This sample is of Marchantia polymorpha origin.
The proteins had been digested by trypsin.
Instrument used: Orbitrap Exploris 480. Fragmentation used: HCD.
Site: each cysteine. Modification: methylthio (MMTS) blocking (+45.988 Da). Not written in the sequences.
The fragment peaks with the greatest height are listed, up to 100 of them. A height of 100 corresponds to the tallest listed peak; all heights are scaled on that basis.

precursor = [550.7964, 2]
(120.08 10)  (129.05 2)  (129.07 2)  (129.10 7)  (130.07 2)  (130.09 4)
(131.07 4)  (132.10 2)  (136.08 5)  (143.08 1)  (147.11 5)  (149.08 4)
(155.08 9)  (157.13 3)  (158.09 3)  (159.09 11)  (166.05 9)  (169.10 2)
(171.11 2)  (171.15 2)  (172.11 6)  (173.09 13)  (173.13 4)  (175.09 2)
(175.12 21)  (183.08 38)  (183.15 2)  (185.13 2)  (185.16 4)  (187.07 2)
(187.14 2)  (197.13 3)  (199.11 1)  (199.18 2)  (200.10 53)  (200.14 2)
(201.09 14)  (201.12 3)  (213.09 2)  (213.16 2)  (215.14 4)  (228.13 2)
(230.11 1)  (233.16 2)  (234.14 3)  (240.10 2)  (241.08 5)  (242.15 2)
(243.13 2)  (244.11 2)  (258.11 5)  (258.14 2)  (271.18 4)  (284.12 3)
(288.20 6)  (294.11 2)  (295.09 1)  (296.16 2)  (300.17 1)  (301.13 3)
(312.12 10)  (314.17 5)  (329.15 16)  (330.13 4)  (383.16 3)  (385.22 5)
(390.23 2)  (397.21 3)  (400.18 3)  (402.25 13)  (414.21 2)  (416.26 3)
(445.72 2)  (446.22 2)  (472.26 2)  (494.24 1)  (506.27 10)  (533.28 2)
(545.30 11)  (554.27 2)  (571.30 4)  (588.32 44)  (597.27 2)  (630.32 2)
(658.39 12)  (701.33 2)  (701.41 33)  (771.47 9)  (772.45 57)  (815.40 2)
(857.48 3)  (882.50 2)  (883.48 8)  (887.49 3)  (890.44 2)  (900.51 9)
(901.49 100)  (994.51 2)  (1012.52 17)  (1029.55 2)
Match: AQEALWNIR - almost certain
Molecular formula: C49H77N15O14
Precursor error: +0.7 ppm
Explained intensity: 72%
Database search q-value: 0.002
Neutral mass: 1099.578 Da
Order taken from the database: none
Assignments: 175.12 y1 | 288.20 y2 | 402.25 y3 | 588.32 y4 | 701.41 y5 | 772.45 y6 | 901.49 y7 | 1029.55 y8 | 200.10 b2 | 329.15 b3 | 400.18 b4 | 158.09 y1-NH3 | 271.18 y2-NH3 | 385.22 y3-NH3 | 571.30 y4-NH3 | 883.48 y7-H2O | 1012.52 y8-NH3 | 506.27 y8-H2O++ | 183.08 b2-NH3 | 312.12 b3-NH3 | 383.16 b4-NH3 | 172.11 a2 | 157.13 AL-CO internal | 173.09 EA-CO internal | 185.13 AL internal | 200.14 NI-CO internal | 201.09 EA internal | 228.13 NI internal | 230.11 QE-CO internal | 240.10 QE-H2O internal | 258.11 QE internal | 296.16 EAL-H2O internal | 300.17 LW internal | 301.13 WN internal | 314.17 EAL internal | 414.21 LWN internal | 159.09 imm W